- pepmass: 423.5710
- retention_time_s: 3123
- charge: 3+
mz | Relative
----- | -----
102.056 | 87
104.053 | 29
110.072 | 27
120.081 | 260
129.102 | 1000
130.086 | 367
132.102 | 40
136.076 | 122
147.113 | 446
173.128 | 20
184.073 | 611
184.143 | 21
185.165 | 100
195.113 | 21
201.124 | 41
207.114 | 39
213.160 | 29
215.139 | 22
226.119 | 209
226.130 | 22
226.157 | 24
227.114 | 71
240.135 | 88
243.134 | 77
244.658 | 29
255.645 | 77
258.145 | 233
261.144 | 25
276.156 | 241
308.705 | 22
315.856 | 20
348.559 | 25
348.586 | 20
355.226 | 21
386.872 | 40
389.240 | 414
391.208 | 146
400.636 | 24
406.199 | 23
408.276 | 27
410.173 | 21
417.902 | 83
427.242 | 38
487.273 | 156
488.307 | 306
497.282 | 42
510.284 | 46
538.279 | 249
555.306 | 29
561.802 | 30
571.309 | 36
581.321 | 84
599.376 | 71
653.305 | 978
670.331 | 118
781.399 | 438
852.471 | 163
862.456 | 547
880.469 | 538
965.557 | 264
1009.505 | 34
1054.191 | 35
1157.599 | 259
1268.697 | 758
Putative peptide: SRFFDKVIEK 99%
Formula: C59H93N15O16
Mass error: -1.0 ppm
Explained intensity: 74%
Cleavages seen: 7 of 9
Protein match: Rab-like protein 3 (RABL3, Q5HYI8)
Protein positions: 197-206
Peak annotations:
| m/z | ion |
|---|---|
| 102.056 | immonium E |
| 120.081 | immonium F |
| 129.102 | y(1)-18 |
| 130.086 | y(1)-17 |
| 147.113 | y(1) |
| 185.165 | VI-28 internal |
| 213.160 | VI internal |
| 215.139 | IE-28 internal |
| 226.130 | b(2)-18 |
| 227.114 | b(2)-17 |
| 243.134 | IE internal |
| 244.658 | y(4)(2+) |
| 258.145 | y(2)-18 |
| 276.156 | y(2) |
| 308.705 | y(5)(2+) |
| 389.240 | y(3) |
| 391.208 | b(3) |
| 410.173 | FFD internal |
| 488.307 | y(4) |
| 497.282 | b(8)(2+) |
| 510.284 | a(4) |
| 538.279 | b(4) |
| 561.802 | b(9)(2+) |
| 599.376 | y(5)-17 |
| 653.305 | b(5) |
| 781.399 | b(6) |
| 852.471 | a(7) |
| 862.456 | b(7)-18 |
| 880.469 | b(7) |
| 1268.697 | precursor |

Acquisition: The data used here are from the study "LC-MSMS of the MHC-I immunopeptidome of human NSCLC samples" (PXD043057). Sample organism: Homo sapiens. Conditions of this sample: material: lung tumor tissue; clinical group: non-small cell lung carcinoma; extract: MHC class I immunoprecipitation (W6/32), eluted peptides. Protease: none. Acquisition instrument: orbitrap.